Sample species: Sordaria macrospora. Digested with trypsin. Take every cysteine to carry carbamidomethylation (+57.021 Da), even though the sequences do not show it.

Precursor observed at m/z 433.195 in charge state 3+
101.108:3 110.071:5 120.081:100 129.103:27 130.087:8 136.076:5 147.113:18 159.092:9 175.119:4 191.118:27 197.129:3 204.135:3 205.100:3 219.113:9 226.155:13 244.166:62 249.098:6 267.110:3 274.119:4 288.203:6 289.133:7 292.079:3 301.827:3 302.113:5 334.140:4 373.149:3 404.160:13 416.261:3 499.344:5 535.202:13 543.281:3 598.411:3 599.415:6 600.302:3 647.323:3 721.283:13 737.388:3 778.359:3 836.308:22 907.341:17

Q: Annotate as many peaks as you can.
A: immonium K (101.108), immonium F (120.081), y1-H2O (129.103), y1-NH3 (130.087), y1 (147.113), immonium W (159.092), a2 (191.118), b2 (219.113), y2-H2O (226.155), y2 (244.166), int. DW-CO (274.119), int. CK (289.133), int. MC (292.079), int. DW (302.113), b3 (334.140), int. ADW (373.149), int. CKD (404.160), int. MCKD (535.202), y5 (647.323), y6 (778.359)

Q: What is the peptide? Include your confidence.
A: FADWMCKDPK (0.99)

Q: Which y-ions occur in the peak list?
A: y1, y2, y5 and y6.

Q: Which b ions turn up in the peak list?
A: b2 and b3.

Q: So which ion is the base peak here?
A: m/z 120.081 is immonium F: the immonium ion of phenylalanine.